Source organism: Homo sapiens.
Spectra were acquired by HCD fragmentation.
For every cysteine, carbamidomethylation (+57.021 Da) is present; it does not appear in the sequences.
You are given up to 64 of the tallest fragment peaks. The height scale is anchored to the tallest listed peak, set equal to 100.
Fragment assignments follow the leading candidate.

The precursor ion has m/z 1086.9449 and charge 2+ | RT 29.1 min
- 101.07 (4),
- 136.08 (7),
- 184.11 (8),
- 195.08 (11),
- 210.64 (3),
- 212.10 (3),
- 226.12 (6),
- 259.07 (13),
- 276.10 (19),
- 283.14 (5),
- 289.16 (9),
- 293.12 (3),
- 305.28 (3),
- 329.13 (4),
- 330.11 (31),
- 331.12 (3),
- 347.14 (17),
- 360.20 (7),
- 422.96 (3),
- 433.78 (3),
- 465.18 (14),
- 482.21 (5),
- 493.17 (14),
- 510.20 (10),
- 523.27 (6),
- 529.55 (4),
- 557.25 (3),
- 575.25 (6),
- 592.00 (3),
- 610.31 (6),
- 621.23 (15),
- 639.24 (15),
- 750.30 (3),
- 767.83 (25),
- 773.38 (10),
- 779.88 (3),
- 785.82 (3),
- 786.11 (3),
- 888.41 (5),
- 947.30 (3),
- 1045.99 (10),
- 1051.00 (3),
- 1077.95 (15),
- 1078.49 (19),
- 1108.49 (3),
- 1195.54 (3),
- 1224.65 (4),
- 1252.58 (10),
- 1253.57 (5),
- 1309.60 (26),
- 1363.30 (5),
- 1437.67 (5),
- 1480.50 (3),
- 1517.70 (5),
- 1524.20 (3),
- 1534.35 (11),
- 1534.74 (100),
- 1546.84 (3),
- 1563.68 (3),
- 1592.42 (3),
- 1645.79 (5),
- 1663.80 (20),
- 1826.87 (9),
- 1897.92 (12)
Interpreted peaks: {"289.16": "y3", "360.20": "y4", "523.27": "y5", "767.83": "y15^2", "276.10": "b2", "347.14": "b3", "510.20": "b4", "639.24": "b5", "212.10": "b2-CH4SO", "259.07": "b2-NH3", "283.14": "b3-CH4SO", "329.13": "b3-H2O", "330.11": "b3-NH3", "493.17": "b4-NH3", "575.25": "b5-CH4SO", "621.23": "b5-H2O", "101.07": "a1", "1077.95": "parent-H2O^2", "136.08": "imm(Y)"}
Best hit: QM(+15.99)AYEPQGGSGYDYSYAGGR 0.90
Mods: oxidation on M2; Monoisotopic mass: 2171.8854 Da; Precursor mass error: -4.7 ppm; Bonds covered: 7 of 19; Protein: Heterogeneous nuclear ribonucleoprotein K (HNRNPK, P61978); Organism: Homo sapiens